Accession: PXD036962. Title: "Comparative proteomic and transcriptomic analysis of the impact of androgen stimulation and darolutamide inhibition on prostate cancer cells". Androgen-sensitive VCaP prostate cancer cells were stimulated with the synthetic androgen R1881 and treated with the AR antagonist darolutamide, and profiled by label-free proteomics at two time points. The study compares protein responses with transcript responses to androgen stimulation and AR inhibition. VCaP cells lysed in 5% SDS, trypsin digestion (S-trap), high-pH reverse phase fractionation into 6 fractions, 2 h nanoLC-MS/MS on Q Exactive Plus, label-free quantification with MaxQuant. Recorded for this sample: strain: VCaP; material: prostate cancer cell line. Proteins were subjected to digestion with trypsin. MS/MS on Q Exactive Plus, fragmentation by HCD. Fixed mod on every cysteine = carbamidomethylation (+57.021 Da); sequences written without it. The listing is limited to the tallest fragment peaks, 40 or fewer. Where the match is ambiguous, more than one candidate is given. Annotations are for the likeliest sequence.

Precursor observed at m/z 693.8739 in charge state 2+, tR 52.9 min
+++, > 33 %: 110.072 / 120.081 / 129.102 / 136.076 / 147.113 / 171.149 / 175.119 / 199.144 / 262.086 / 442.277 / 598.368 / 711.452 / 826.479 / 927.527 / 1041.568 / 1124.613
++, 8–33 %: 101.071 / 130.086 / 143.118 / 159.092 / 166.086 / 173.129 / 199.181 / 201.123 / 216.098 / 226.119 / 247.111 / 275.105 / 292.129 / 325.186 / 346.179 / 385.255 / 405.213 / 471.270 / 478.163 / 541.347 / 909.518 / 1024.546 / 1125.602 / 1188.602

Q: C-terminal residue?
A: R = arginine.

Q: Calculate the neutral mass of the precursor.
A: It comes to 1385.733 Da, via (m/z − 1.00728) × 2.

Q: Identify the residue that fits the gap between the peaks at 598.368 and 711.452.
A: Gap 113.084: leucine or isoleucine (L/I), residue mass 113.084.

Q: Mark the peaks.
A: 175.119 is y1; 385.255 is y3; 442.277 is y4; 541.347 is y5; 598.368 is y6; 711.452 is y7; 826.479 is y8; 927.527 is y9; 1041.568 is y10; 1188.602 is y11; 199.144 is b2; 346.179 is b3; 909.518 is y9-H2O; 1024.546 is y10-NH3; 1124.613 is y11-CH4SO; 171.149 is a2; 216.098 is NT internal; 247.111 is VM[Oxidation] internal; 262.086 is M[Oxidation]N internal; 478.163 is M[Oxidation]NTD internal

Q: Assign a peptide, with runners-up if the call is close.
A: VVM[Oxidation]NTDLGVGPIR (99%)

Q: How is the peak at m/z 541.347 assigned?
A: The annotation at m/z 541.347 is y5, which stands for the last 5 residues (VGPIR), charge 1+.

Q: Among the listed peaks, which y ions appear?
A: y1, y3, y4, y5, y6, y7, y8, y9, y10 and y11.

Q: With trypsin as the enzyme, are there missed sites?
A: The peptide contains none.